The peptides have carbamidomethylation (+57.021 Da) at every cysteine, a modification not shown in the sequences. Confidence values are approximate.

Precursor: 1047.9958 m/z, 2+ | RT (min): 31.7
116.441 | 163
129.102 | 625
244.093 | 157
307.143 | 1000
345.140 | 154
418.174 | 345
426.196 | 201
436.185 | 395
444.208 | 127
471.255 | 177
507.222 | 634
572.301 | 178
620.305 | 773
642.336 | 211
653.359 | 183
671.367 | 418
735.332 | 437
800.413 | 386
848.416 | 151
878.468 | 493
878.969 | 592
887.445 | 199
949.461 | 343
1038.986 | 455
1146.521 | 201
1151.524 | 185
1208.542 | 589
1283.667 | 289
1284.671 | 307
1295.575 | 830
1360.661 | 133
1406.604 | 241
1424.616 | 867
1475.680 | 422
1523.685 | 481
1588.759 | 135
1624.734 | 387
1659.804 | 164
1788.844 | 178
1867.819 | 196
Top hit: KVNETVESGSDTLDLAECK [99%]
Error: -0.8 ppm
Bonds covered: 14 of 18
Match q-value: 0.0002
Protein match: Leucine-rich repeat-containing protein 20 (LRRC20, Q8TCA0)
Location: 15-33
Species: Homo sapiens
Residues the ladder does not order: K1-V2, N3-E4, S10-D11, C18-K19
Fragment ions: 307.143 [y2], 436.185 [y3], 507.222 [y4], 620.305 [y5], 735.332 [y6], 848.416 [y7], 949.461 [y8], 1151.524 [y10], 1208.542 [y11], 1295.575 [y12], 1424.616 [y13], 1523.685 [y14], 1624.734 [y15], 1867.819 [y17], 471.255 [b4], 572.301 [b5], 671.367 [b6], 800.413 [b7], 887.445 [b8], 1146.521 [b11], 1360.661 [b13], 1475.680 [b14], 1588.759 [b15], 1659.804 [b16], 1788.844 [b17], 129.102 [y1-H2O], 418.174 [y3-H2O], 1406.604 [y13-H2O], 653.359 [b6-H2O], 1038.986 [precursor-H2O²⁺], 244.093 [int(NE)], 345.140 [int(NET)], 444.208 [int(VNET)]

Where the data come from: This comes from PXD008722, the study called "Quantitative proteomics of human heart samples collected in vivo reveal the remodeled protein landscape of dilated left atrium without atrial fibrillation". The sample derives from Homo sapiens. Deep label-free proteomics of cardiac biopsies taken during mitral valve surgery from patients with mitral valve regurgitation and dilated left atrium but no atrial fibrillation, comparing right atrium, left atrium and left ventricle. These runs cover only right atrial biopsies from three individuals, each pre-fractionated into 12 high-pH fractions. Conditions of this sample: material: right atrium biopsy; clinical group: mitral valve regurgitation; fraction: 12. Digestion enzyme: trypsin. MS instrument: Q Exactive | fragmentation: HCD.